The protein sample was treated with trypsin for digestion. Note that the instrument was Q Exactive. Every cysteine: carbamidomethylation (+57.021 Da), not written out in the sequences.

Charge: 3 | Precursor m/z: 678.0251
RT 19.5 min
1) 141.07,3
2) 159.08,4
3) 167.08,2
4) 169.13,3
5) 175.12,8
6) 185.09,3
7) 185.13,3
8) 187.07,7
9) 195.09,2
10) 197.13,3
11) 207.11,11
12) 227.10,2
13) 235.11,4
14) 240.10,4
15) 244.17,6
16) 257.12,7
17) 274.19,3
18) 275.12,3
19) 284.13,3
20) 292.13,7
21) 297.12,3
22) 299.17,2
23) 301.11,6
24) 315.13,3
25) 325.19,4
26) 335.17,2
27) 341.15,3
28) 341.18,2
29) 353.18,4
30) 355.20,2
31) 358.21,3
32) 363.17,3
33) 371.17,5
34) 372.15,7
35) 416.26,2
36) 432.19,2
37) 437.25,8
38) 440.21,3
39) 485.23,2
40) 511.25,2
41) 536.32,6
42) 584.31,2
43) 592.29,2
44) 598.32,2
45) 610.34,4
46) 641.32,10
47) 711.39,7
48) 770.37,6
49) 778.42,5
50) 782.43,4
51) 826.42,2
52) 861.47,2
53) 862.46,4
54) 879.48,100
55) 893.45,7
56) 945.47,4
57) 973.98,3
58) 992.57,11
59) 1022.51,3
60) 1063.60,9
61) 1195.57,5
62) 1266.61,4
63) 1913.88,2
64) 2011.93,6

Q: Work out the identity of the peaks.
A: 175.12 is y1 | 416.26 is y3 | 610.34 is y5 | 711.39 is y6 | 782.43 is y7 | 879.48 is y8 | 992.57 is y9 | 1063.60 is y10 | 187.07 is b2 | 315.13 is b3 | 372.15 is b4 | 861.47 is y8-H2O | 862.46 is y8-NH3 | 297.12 is b3-H2O | 159.08 is a2 | 185.13 is internal-AL | 195.09 is internal-GH | 257.12 is internal-QGA | 301.11 is internal-DGQ | 592.29 is internal-PATGHQ

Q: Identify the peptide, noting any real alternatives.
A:
- GEQGALLDGQALPATGHQIR (prob. 0.99)

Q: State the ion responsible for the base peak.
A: Ion y8 is the peak at m/z 879.48: the last 8 residues (PATGHQIR), charge 1+.

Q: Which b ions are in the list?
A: b2, b3 and b4.

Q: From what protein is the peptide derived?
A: Phosphoribosylglycinamide formyltransferase (purN, A0A071L5M9), residues 196 to 215.